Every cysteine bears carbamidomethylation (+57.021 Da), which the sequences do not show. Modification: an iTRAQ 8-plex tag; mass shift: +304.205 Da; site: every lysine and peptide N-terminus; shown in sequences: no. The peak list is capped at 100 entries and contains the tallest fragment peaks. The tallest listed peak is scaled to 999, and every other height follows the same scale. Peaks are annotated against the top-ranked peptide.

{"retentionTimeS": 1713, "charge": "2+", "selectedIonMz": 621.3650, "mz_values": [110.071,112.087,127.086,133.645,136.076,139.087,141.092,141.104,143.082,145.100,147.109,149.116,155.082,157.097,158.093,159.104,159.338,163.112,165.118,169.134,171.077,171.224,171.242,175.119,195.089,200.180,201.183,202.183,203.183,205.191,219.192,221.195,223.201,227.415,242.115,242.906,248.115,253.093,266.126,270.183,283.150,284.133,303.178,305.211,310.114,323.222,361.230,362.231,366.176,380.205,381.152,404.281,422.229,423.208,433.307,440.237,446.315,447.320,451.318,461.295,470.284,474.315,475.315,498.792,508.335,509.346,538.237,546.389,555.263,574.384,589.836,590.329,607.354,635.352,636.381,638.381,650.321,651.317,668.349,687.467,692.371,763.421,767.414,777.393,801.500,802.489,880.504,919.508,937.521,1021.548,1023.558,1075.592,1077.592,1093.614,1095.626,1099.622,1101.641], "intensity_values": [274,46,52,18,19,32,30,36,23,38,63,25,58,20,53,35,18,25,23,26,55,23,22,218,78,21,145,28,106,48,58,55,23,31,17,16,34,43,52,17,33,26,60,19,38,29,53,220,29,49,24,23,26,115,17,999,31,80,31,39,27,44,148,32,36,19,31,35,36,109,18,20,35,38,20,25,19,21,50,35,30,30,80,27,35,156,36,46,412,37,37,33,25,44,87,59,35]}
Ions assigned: y1 +R = 175.119, y3 +GA = 303.178, y4 +H = 440.237, y5 +D = 555.263, y6 +L = 668.349, y7 +V = 767.414, y8 +L = 880.504, b1 +G = 362.231, b2 +L = 475.315, b3 +V = 574.384, b4 +L = 687.467, b5 +D = 802.489, b6^2 +H = 470.284, b7^2 +G = 498.792, y1-17 = 158.093, y4-17 = 423.208, y5-17 = 538.237, y6-17 = 651.317, a2 = 447.320, a3 = 546.389, internal HG = 195.089, internal DH = 253.093, internal HGA = 266.126, internal DHG = 310.114, internal LDH = 366.176, internal DHGA = 381.152, immonium H = 110.071, immonium R-17 = 112.087, whole tag = 305.211
Sequence: GLVLDHGAR
Certainty: 99%
Competing matches: n/a
Chemical formula: C47[13C]7H92N17[15N]O15; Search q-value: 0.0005; Observed mass: 1240.715 Da; Order not fixed by the main ion series: none

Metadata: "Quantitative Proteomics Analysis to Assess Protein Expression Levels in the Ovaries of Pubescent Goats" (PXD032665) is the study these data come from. The biological source of the sample is Capra hircus. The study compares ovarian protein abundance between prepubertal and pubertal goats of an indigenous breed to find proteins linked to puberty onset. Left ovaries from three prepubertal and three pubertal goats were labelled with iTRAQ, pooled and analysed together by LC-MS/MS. Conditions of this sample: strain: Anhui white goat; material: ovary; itraq mix: prepubertal and pubertal ovaries. Digestion of the proteins employed trypsin. Measurements were performed with Q Exactive HF as the instrument.